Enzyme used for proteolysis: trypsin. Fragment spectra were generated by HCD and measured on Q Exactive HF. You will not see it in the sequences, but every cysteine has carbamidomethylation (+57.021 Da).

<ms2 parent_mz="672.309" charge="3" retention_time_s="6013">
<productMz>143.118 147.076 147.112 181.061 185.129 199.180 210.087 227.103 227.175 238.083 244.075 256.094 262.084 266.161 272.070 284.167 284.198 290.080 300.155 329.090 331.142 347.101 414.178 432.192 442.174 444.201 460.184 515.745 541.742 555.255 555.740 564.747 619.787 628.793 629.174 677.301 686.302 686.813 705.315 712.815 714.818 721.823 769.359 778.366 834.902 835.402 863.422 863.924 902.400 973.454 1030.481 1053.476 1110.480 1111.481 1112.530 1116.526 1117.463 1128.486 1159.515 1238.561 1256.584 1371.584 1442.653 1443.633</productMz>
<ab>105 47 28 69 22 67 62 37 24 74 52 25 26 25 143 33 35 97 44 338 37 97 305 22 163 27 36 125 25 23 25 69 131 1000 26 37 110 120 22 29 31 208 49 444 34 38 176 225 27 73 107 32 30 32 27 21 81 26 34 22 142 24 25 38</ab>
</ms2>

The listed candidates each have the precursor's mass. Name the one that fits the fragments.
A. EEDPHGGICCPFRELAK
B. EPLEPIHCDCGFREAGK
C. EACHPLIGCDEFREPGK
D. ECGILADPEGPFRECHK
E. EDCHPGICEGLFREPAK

Option: D; peptide: ECGILADPEGPFRECHK. The matched b and y ions number 1 for A, 2 for B, 1 for C, 19 for D and 1 for E.

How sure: 99%
What each peak is:
147.112	y1
284.167	y2
444.201	y3
973.454	y7
1030.481	y8
515.745	y8++
1159.515	y9
1256.584	y10
628.793	y10++
1371.584	y11
686.302	y11++
721.823	y12++
778.366	y13++
834.902	y14++
863.422	y15++
290.080	b2
347.101	b3
460.184	b4
1442.653	b13
266.161	y2-H2O
1238.561	y10-H2O
619.787	y10-H2O++
677.301	y11-H2O++
712.815	y12-H2O++
769.359	y13-H2O++
272.070	b2-H2O
329.090	b3-H2O
442.174	b4-H2O
555.255	b5-H2O
262.084	a2
432.192	a4
185.129	internal LA
199.180	internal IL-CO
227.103	internal PE
227.175	internal IL
284.198	internal GIL
300.155	internal LAD
331.142	internal CGI
835.402	y14++ isotope
863.924	y15++ isotope